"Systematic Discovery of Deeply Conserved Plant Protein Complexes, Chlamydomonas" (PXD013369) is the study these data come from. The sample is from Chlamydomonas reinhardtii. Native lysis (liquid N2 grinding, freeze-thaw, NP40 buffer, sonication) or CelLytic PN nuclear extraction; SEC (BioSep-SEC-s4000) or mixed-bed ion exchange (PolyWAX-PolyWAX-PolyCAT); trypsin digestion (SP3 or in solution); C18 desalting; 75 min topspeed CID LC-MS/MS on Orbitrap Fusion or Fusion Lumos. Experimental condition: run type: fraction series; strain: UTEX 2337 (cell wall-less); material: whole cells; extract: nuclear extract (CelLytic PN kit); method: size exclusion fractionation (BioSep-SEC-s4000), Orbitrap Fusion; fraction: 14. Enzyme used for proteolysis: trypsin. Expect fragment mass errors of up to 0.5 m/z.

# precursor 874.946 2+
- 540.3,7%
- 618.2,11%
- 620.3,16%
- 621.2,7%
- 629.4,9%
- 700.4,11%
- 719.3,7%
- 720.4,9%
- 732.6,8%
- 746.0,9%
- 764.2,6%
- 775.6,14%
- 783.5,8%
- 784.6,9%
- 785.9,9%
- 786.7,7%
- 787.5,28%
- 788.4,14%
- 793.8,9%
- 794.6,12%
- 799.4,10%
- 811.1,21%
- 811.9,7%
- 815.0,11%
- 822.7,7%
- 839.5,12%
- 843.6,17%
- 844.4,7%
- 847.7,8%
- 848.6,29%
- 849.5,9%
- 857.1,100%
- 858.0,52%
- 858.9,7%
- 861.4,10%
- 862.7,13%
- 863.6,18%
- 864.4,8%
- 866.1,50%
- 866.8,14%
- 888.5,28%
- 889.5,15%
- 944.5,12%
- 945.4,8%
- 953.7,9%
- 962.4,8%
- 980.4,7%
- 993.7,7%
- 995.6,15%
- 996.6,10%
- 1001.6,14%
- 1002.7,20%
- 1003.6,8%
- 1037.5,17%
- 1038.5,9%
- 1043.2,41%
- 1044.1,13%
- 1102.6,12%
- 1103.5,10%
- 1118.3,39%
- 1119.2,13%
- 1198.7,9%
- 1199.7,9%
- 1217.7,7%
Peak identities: 866.1 = prec-H2O++ | 888.5 = y8+ | 787.5 = y7+ | 811.1 = y15++ | 889.5 = y8+ isotope | 1001.6 = y9+ | 788.4 = y7+ isotope | 775.6 = y14++ | 1102.6 = y10+ | 700.4 = y6+ | 1103.5 = y10+ isotope | 861.4 = b9+ | 629.4 = y5+ | 962.4 = b10+ | 1217.7 = y11+
Hits: {"GAAGGW(+31.99)DTLTSAQQLLK": 0.85}
Chemical formula: C75H121N21O27
Matched intensity: 26%
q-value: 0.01
Protein: Small ribosomal subunit protein mS29 (CHLRE_03g176700v5, A0A2K3DXG4)
Location: 187-203
Stretches of unproven order: G1-A2, G4-W6, Q13-K17